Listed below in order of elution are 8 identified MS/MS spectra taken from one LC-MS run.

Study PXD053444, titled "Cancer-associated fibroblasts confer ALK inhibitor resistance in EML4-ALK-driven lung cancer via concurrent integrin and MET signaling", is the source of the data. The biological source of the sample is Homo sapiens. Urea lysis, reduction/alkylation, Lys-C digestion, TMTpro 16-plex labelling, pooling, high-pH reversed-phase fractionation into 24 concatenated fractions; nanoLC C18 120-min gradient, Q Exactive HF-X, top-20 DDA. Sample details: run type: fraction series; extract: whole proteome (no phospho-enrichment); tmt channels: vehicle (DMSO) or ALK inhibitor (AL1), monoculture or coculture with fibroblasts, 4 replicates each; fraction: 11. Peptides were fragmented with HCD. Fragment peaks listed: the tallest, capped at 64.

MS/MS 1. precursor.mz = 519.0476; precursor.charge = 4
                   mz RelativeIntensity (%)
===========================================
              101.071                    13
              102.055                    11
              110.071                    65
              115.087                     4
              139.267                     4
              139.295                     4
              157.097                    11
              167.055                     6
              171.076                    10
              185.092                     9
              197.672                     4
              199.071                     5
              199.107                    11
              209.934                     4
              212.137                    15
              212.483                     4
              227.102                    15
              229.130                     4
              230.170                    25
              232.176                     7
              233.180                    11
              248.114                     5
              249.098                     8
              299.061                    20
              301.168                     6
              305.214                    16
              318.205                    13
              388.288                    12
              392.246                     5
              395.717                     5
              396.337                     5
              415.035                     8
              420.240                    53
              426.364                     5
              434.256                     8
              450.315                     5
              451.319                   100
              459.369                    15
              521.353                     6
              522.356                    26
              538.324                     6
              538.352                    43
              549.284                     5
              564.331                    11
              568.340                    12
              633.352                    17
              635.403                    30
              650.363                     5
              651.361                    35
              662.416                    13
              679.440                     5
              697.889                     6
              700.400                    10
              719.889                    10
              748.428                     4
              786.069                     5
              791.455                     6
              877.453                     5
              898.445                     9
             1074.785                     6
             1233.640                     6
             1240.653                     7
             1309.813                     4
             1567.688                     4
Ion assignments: y1 = 451.319, y2 = 538.352, y3 = 635.403, y3^2 = 318.205, b1 = 434.256, b8^2 = 651.361, b9^2 = 719.889, y9-H2O^2 = 697.889, imm Q = 101.071, imm E = 102.055, imm H = 110.071, cleaved tag = 305.214
Sequence: [TMTpro]-EVQQIRDQHPSK[TMTpro]
Posterior probability: 90%
Cleavages seen: 5 of 11
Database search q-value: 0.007
Taxon: Homo sapiens
Order not fixed by the main ion series: V2-Q8

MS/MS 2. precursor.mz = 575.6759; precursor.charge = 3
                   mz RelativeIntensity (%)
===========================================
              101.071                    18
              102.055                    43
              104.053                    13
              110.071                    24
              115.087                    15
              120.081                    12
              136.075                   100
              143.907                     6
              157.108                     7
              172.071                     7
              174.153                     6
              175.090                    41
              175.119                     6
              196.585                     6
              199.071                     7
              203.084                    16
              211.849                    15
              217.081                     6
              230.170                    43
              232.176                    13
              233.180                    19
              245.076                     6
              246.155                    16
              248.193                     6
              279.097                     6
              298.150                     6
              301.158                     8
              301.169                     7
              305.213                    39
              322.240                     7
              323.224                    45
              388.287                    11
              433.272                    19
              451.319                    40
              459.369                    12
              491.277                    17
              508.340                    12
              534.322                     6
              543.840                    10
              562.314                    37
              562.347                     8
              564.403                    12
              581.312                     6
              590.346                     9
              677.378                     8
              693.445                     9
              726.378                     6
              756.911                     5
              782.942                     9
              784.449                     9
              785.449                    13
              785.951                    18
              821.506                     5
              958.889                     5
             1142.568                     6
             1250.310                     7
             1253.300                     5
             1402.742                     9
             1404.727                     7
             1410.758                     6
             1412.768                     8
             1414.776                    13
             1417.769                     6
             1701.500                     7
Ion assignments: y1 = 451.319, y2 = 564.403, y3 = 693.445, y4 = 821.506, b2 = 491.277, b3 = 590.346, b4 = 677.378, b8^2 = 581.312, a3 = 562.347, imm Q = 101.071, imm E = 102.055, cleaved tag = 305.213
Sequence: [TMTpro]-GEVSARQELK[TMTpro]
Posterior probability: 90%
Cleavages seen: 7 of 9
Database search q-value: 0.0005
Taxon: Homo sapiens
Order not fixed by the main ion series: G1-E2, A5-R6

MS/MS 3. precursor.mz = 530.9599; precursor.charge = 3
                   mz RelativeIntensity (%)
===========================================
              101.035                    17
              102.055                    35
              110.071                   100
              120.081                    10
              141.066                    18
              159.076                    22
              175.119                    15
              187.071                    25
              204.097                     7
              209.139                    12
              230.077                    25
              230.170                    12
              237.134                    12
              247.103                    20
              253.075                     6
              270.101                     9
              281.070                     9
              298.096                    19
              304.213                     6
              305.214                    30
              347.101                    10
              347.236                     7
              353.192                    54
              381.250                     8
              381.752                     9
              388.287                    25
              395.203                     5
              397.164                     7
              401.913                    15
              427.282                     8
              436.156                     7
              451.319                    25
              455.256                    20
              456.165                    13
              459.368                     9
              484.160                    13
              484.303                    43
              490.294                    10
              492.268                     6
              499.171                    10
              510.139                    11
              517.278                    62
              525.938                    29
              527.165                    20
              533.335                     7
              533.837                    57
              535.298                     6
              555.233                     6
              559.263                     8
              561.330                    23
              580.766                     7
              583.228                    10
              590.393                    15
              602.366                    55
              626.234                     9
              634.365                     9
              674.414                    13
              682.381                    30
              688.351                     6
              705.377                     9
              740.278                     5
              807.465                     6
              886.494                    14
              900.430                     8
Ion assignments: y1 = 175.119, y3 = 395.203, y6 = 705.377, y6^2 = 353.192, b2 = 490.294, b3 = 561.330, b4 = 674.414, b6 = 886.494, y6-NH3 = 688.351, y8-NH3 = 900.430, a3 = 533.335, cleaved tag = 305.214
Sequence: [TMTpro]-ANAIPDGPRGYR
Posterior probability: 90%
Cleavages seen: 6 of 11
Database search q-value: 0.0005
Taxon: Homo sapiens
Order not fixed by the main ion series: A1-N2, P5-D6, G7-R9, G10-Y11

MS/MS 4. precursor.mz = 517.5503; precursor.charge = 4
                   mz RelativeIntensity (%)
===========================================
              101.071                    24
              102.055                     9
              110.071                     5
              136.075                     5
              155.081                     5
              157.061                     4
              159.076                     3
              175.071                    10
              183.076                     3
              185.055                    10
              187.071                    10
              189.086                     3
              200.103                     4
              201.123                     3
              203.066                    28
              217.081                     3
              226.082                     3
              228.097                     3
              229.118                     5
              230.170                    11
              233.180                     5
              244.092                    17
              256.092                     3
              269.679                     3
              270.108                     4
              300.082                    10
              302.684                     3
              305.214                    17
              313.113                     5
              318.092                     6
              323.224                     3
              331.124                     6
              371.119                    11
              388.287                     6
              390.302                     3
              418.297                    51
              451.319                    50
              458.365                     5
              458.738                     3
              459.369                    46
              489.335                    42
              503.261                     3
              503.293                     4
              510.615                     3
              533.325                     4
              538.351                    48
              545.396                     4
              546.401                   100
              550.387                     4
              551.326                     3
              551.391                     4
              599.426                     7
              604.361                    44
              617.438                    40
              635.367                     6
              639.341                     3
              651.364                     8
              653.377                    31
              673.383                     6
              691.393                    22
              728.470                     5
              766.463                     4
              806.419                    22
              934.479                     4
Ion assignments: y1 = 451.319, y2 = 538.351, y2^2 = 269.679, y3 = 653.377, y4 = 766.463, b6^2 = 551.326, b8^2 = 651.364, b10^3 = 510.615, y3-H2O = 635.367, imm Q = 101.071, imm E = 102.055, cleaved tag = 305.214
Sequence: [TMTpro]-RRDQIQAELDSK[TMTpro]
Posterior probability: 90%
Cleavages seen: 5 of 11
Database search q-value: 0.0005
Taxon: Homo sapiens
Order not fixed by the main ion series: R1-Q6, A7-E8

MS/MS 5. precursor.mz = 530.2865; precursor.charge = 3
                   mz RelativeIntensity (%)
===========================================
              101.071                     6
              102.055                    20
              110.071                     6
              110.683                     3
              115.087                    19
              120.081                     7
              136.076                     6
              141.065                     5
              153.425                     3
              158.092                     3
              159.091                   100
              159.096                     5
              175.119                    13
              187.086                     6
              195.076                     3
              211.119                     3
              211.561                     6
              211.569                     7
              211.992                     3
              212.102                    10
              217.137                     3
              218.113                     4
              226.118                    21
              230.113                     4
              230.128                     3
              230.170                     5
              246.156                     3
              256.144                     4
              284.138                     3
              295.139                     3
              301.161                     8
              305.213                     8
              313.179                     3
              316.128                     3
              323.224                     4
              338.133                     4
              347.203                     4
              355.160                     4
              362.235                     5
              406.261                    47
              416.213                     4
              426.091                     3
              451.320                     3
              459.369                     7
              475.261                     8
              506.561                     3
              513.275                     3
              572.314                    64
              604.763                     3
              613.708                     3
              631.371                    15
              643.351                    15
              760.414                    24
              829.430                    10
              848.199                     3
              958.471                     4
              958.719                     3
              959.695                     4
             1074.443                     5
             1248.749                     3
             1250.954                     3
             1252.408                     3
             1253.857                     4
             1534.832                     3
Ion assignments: y1 = 175.119, y2 = 246.156, y3 = 347.203, y4 = 475.261, y5 = 572.314, y6 = 643.351, y7 = 829.430, y8 = 958.471, b1 = 406.261, b3 = 631.371, b4 = 760.414, y1-NH3 = 158.092, internal QT-H2O = 212.102, internal PQ = 226.118, internal QT = 230.113, internal EW = 316.128, internal PQE = 355.160, imm Q = 101.071, imm E = 102.055, imm W = 159.091, cleaved tag = 305.213
Sequence: [TMTpro]-TPQEWAPQTAR
Posterior probability: 99%
Cleavages seen: 9 of 10
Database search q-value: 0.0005
Taxon: Homo sapiens
Order not fixed by the main ion series: P2-Q3

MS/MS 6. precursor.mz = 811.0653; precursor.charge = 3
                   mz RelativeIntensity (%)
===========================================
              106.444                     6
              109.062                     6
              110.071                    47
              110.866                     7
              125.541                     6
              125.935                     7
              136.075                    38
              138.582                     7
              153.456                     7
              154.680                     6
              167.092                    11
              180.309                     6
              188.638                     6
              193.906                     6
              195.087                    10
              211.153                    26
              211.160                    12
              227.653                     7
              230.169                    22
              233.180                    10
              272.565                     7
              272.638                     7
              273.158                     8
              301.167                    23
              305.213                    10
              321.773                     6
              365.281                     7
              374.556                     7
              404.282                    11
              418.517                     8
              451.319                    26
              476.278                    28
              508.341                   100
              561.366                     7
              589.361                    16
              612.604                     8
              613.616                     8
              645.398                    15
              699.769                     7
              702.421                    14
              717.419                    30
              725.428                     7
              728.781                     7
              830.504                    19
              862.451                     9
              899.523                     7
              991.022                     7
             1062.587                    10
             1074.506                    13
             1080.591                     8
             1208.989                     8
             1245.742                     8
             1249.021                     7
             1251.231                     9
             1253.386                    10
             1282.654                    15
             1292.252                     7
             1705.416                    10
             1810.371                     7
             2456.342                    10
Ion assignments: y1 = 451.319, y2 = 508.341, y3 = 645.398, y4 = 702.421, y5 = 862.451, b2 = 476.278, b3 = 589.361, b4 = 717.419, b5 = 830.504, b7 = 1080.591, b9 = 1282.654, b6-H2O = 899.523, b7-H2O = 1062.587, a3 = 561.366, internal GH-CO = 167.092, internal GH = 195.087, imm H = 110.071, imm Y = 136.075, cleaved tag = 305.213
Sequence: [TMTpro]-GNIQLSYSDGDDC[Carbamidomethyl]GHGK[TMTpro]
Posterior probability: 99%
Cleavages seen: 11 of 16
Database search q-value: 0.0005
Taxon: Homo sapiens
Order not fixed by the main ion series: G1-N2, S6-Y7, S8-D9, G10-D12

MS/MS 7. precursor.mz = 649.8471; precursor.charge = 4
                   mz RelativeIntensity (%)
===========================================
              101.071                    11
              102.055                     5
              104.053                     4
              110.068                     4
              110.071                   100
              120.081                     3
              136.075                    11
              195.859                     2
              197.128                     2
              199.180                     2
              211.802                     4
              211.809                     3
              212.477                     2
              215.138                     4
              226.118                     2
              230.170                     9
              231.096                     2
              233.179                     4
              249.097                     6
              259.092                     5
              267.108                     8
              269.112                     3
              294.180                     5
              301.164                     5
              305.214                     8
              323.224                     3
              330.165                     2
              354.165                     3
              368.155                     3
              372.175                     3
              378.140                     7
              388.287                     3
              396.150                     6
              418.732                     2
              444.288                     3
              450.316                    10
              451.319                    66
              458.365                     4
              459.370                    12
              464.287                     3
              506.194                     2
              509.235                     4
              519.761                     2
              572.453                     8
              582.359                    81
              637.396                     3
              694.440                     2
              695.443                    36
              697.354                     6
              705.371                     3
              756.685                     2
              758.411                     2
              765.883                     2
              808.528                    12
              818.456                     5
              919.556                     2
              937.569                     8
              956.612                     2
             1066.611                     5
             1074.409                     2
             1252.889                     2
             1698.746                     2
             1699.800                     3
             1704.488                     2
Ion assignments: y1 = 451.319, y2 = 582.359, y3 = 695.443, y4 = 808.528, y5 = 937.569, y6 = 1066.611, b4^2 = 418.732, b6^2 = 519.761, b9^2 = 697.354, b10^2 = 765.883, y5-H2O = 919.556, internal EE-CO = 231.096, internal HE-H2O = 249.097, internal EE = 259.092, internal HE = 267.108, internal EEL-H2O = 354.165, internal EEL = 372.175, internal HEE-H2O = 378.140, internal HEE = 396.150, internal HEEL = 509.235, imm Q = 101.071, imm E = 102.055, imm M = 104.053, imm H = 110.071, imm Y = 136.075, cleaved tag = 305.214
Sequence: [TMTpro]-RPYDSDNLQHEELLMK[TMTpro]
Posterior probability: 99%
Cleavages seen: 9 of 15
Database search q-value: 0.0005
Taxon: Homo sapiens
Order not fixed by the main ion series: R1-D4, S5-D6, N7-Q9

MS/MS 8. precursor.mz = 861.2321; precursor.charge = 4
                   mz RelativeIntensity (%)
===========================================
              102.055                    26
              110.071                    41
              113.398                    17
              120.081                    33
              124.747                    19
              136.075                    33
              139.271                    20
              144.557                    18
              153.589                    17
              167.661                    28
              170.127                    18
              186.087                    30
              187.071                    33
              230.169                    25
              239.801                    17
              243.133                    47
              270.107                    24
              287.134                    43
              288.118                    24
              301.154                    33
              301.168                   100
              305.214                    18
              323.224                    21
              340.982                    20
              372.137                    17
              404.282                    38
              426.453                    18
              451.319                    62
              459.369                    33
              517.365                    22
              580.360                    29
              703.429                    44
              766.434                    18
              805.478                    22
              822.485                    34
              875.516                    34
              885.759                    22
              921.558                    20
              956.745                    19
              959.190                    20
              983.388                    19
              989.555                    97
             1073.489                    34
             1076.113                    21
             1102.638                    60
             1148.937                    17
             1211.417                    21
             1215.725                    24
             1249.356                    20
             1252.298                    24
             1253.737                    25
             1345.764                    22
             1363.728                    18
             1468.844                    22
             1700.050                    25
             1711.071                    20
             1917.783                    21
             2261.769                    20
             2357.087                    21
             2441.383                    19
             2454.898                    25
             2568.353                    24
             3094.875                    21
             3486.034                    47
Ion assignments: y1 = 451.319, y2 = 580.360, y4 = 822.485, y5 = 921.558, b1 = 404.282, b2 = 517.365, b4 = 703.429, b6 = 875.516, b7 = 989.555, b8 = 1102.638, b9 = 1215.725, internal GET-H2O = 270.107, internal TAN = 287.134, internal GET = 288.118, imm E = 102.055, imm H = 110.071, cleaved tag = 305.214
Sequence: [TMTpro]-VLGETANILETGETLEPAGAHLVLEEK[TMTpro]
Posterior probability: 90%
Cleavages seen: 11 of 26
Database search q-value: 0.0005
Taxon: Homo sapiens
Order not fixed by the main ion series: G3-E4, T5-A6, E10-L22, L24-E25